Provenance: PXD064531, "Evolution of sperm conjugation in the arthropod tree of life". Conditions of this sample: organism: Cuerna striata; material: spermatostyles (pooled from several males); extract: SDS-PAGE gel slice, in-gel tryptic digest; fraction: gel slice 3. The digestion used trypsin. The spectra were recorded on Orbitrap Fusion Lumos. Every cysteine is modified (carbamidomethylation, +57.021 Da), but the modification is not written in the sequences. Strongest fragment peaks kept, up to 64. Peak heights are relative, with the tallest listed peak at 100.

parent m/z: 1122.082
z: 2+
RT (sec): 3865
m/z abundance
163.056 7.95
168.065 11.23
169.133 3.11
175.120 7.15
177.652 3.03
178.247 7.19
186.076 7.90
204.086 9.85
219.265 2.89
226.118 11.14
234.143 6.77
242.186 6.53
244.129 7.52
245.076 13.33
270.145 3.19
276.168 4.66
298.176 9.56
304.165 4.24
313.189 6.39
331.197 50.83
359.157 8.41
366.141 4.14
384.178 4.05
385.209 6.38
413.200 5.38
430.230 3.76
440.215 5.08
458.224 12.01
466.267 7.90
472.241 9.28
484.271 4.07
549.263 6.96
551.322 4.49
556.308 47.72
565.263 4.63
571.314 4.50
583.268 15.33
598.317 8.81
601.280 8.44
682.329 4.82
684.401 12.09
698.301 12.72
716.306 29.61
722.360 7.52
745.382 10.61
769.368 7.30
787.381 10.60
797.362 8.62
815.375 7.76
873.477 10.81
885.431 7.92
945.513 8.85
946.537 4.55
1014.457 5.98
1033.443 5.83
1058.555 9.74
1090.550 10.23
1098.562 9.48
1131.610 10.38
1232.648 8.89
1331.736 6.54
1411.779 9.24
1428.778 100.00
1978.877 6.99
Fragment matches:
y2 +SK: 234.143
y3 +P: 331.197
y5 +PQ: 556.308
y6 +K: 684.401
y8 +NF: 945.513
y10 +SV: 1131.610
y11 +T: 1232.648
y12 +V: 1331.736
y13 +P: 1428.778
b2 +ED: 245.076
b5 +LKD: 601.280
b6 +D: 716.306
b7 +V: 815.375
y3-18: 313.189
b5-18: 583.268
b6-18: 698.301
b7-18: 797.362
a7: 787.381
internal-PQ: 226.118
internal-LK: 242.186
internal-KD: 244.129
internal-FK: 276.168
internal-PVT: 298.176
internal-KDD: 359.157
internal-PVTS: 385.209
internal-KDDV: 458.224
internal-DLKD: 472.241
internal-PVTSV: 484.271
internal-PVTSVN: 598.317
Call: EDLKDDVPVTSVNFKPQPSK
Match confidence: 99%
Lower-ranked matches: none close
Elemental formula: C99H159N25O34
Theoretical neutral mass: 2242.1481 Da
Explained intensity: 66%
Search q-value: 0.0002
From protein: Uncharacterized protein (g.5606, A0A1B6FN51)
Position in protein: 58-77